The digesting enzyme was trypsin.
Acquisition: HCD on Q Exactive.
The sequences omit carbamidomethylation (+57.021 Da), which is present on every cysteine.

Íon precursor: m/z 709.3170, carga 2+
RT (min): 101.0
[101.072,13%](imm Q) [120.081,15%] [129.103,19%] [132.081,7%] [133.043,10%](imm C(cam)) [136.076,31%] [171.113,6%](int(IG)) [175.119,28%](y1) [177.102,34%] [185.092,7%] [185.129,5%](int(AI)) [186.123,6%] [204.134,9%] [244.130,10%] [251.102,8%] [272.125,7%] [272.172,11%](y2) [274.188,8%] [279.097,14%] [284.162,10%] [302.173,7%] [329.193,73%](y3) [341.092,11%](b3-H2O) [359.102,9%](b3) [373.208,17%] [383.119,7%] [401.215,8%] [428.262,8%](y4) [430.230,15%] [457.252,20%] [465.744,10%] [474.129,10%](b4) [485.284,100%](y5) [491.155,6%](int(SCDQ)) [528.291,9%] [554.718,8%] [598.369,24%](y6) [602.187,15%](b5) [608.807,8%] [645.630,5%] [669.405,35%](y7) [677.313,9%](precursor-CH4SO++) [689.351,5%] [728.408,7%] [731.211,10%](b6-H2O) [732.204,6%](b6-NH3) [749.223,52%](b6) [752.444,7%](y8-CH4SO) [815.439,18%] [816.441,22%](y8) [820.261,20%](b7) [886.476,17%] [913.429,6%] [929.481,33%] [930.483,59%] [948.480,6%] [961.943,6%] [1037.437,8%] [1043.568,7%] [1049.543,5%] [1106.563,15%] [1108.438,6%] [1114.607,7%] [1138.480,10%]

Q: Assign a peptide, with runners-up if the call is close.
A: (pyro)-QSCDQM(ox)AIGVGPR (confidence 99%)

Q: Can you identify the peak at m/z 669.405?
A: The peak at m/z 669.405 is assigned to y7, which represents the last 7 residues (AIGVGPR), charge 1+.

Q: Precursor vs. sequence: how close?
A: Error +4.8 ppm vs. calculated m/z 709.3136.